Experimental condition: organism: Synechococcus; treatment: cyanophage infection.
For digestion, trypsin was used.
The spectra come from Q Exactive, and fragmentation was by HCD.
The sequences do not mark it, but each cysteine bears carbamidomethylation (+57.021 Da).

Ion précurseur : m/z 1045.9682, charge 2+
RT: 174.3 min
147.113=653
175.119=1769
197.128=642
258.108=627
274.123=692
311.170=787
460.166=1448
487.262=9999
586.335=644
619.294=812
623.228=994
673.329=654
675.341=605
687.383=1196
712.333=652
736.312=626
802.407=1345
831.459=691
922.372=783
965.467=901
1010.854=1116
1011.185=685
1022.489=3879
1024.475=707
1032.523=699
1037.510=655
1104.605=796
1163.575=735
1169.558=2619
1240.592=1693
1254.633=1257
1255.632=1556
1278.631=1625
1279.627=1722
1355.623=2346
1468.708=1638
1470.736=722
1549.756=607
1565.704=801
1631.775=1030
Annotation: 175.119 = y1, 487.262 = y4, 586.335 = y5, 687.383 = y6, 802.407 = y7, 965.467 = y8, 1022.489 = y9, 1169.558 = y10, 1240.592 = y11, 1355.623 = y12, 1468.708 = y13, 1631.775 = y14, 460.166 = b4, 623.228 = b5, 736.312 = b6, 922.372 = b8, 197.128 = int VP, 258.108 = int QE
First choice: DSQEYLDAFGYDTVPSQR
Confidence in the match: near certain, 99%
Formula: C91H131N23O34; Monoisotopic mass: 2089.9229 Da; Error: -0.5 ppm; Observed mass: 2089.922 Da